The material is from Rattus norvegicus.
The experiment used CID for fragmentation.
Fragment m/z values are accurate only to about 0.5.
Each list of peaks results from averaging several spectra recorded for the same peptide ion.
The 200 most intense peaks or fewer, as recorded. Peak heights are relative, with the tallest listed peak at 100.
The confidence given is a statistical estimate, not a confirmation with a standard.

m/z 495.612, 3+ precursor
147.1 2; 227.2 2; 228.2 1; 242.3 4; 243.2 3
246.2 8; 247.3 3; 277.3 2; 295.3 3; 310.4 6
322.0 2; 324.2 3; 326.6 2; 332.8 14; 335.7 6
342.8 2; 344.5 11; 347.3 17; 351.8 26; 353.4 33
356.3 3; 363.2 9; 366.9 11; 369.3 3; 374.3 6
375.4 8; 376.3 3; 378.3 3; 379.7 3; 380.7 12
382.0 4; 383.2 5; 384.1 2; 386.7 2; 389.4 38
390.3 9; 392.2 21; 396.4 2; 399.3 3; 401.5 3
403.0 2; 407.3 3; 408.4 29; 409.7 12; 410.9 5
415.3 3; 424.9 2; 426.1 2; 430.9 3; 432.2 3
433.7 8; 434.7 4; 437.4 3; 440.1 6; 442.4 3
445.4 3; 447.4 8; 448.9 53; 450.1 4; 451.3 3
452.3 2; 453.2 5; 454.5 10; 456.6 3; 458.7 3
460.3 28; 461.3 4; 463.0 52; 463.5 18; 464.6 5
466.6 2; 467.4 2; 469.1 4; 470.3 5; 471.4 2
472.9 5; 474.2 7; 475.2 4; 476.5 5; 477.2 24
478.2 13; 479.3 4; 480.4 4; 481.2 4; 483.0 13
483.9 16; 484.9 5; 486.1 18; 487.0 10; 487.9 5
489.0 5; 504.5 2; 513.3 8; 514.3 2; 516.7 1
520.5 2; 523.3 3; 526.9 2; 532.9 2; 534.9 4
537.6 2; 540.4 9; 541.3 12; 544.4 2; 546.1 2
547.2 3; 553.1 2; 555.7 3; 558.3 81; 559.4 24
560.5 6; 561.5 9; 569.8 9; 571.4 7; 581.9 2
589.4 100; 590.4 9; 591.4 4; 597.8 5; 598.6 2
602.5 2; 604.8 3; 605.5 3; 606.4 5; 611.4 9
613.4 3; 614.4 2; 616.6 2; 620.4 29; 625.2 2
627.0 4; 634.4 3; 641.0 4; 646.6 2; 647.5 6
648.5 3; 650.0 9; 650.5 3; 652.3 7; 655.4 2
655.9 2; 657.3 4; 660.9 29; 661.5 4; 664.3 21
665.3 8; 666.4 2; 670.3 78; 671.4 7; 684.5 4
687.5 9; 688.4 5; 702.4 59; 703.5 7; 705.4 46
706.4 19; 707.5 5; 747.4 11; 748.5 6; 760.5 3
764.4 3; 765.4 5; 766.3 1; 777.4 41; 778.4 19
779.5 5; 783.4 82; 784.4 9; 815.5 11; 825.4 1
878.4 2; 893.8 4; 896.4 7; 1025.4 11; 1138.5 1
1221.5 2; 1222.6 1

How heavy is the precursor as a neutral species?
Using (m/z − 1.00728) × 3, the mass is 1483.814 Da.

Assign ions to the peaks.
589.4 (y_5), 783.4 (b_7), 670.3 (b_6), 702.4 (y_6), 448.9 (b_8^2), 660.9 (b_12-18^2), 620.4 (b_11^2), 408.4 (y_7^2), 460.3 (y_4), 351.8 (y_6^2), 392.2 (b_7^2), 347.3 (y_3), 541.3 (b_5), 1025.4 (b_9), 815.5 (y_7), 590.4 (y_5 M+1), 569.8 (b_10^2), 784.4 (b_7 M+1), 611.4 (b_11-18^2), 687.5 (y_12^2), 513.3 (b_9^2 or a_5), 246.2 (y_2), 671.4 (b_6 M+1), 703.5 (y_6 M+1), 896.4 (b_8), 470.3 (b_4), 461.3 (y_4 M+1), 523.3 (b_5-18), 147.1 (y_1)

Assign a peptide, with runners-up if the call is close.
Q(-17.03)KTEAELLELTVK (near certain, 99%)

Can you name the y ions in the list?
y1, y2, y3, y4, y5, y6, y7 and y12.

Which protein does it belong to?
Carboxylesterase 1C (Ces1c, P10959), residues 287 to 299.